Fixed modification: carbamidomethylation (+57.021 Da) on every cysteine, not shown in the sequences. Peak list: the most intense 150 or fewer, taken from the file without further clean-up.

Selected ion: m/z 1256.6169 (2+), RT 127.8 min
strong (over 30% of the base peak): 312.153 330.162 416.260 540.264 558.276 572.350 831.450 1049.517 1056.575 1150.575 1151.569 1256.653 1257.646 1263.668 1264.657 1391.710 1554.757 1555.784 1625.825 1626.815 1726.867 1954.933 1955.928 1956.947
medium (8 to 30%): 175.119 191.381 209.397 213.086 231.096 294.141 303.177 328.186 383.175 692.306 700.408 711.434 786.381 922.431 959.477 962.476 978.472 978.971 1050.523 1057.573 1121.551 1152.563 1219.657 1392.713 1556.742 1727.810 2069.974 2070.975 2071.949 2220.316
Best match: ETVLDPMTAYQITSMMQGVIQR 99%
Mods: none; Elemental formula: C107H178N28O35S3; Calculated monoisotopic mass: 2511.2172 Da; Explained intensity: 71%; Bond coverage: 18 of 21; Precursor neutral mass: 2511.219 Da
Matched peaks: 1150.575 y10+, 1954.933 y17+, 1955.928 y17+ iso1, 1554.757 y13+, 1391.710 y12+, 1151.569 y10+ iso1, 1263.668 y11+, 416.260 y3+, 1049.517 y9+, 330.162 b3+, 312.153 b3-H2O+, 831.450 y7+, 1626.815 y14+ iso1, 572.350 y5+, 1625.825 y14+, 1726.867 y15+, 558.276 b5+, 1956.947 y17+ iso2, 540.264 b5-H2O+, 2070.975 y18+ iso1, 1392.713 y12+ iso1, 962.476 y8+, 303.177 y2+, 700.408 y6+, 1050.523 y9+ iso1, 231.096 b2+, 1152.563 y10+ iso2, 213.086 b2-H2O+, 175.119 y1+, 2069.974 y18+, 692.306 internal PMTAYQ, 786.381 b7+, 328.186 internal VLD

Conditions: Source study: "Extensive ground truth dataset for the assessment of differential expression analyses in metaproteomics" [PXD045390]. The enzyme used for digestion was trypsin. Mass spectrometer: Orbitrap Exploris 480. Fragmentation method: HCD.